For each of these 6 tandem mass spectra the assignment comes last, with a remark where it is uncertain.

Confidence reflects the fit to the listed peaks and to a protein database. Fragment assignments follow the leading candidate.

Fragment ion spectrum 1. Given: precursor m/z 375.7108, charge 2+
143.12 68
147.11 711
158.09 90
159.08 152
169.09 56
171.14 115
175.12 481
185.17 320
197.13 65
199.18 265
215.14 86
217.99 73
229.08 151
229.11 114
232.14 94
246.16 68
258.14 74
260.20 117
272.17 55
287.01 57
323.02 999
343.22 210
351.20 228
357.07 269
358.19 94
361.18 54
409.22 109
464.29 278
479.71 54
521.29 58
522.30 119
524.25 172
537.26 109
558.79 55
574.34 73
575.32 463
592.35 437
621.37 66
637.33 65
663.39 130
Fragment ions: 147.11: y1 | 159.08: b2 | 351.20: y3 | 464.29: y4 | 575.32: y5-NH3 | 592.35: y5 | 663.39: y6
Match: SAQLGFK
Probability correct: 0.90
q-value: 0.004

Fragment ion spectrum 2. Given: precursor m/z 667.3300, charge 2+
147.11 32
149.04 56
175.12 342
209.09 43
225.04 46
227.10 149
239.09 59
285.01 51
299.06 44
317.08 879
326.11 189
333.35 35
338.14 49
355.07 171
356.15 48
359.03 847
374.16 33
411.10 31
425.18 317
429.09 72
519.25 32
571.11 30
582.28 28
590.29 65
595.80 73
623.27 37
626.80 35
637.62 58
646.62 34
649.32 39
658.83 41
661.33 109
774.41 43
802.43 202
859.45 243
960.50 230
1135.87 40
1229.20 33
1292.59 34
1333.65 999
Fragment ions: 147.11: y1 | 227.10: b2-H2O | 356.15: b3-H2O | 374.16: b3 | 595.80: y11^2 | 802.43: y7 | 859.45: y8 | 960.50: y9 | 1333.65: p
Match: (ac)-TTETGPDSEVKK
Probability correct: 0.75

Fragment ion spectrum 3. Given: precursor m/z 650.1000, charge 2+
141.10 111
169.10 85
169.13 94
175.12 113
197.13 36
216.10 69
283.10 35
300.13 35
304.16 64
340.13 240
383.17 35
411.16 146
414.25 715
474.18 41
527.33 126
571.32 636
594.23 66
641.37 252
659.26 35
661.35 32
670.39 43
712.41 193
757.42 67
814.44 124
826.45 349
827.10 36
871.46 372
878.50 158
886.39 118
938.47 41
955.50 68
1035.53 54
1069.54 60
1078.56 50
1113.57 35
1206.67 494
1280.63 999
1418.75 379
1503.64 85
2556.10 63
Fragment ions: -
Match: no confident match

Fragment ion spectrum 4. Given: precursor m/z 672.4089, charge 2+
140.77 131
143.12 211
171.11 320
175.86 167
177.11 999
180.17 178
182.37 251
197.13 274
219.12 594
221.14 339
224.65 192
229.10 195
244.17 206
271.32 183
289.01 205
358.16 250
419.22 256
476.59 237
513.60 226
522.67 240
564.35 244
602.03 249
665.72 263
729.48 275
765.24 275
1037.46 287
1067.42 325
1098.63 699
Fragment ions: -
Match: unidentified

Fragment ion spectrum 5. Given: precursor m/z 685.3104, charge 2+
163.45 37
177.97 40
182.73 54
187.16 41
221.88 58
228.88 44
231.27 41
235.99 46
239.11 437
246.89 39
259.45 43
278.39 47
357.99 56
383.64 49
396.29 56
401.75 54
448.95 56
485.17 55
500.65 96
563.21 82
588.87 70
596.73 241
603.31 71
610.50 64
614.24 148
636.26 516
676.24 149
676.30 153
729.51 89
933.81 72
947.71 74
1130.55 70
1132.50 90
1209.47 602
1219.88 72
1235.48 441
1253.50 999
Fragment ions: -
Match: none found

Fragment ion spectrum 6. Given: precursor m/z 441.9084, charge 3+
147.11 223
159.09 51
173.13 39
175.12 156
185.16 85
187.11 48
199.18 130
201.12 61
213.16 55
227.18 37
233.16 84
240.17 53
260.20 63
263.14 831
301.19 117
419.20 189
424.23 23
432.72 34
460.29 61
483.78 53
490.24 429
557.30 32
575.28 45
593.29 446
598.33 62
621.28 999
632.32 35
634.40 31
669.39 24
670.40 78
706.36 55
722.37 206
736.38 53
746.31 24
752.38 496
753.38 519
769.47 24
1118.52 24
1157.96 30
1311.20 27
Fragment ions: -
Match: unidentified

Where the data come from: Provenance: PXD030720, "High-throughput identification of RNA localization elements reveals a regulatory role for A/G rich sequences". Material from Mus musculus was analysed. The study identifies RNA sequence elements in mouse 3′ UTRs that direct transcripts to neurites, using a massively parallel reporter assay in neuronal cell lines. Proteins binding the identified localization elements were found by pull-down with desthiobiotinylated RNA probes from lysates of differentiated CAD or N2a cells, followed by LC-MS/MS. The proteins had been digested by trypsin. Recorded on Q Exactive HF. The software merged each recognised isotope cluster into one peak at charge 1.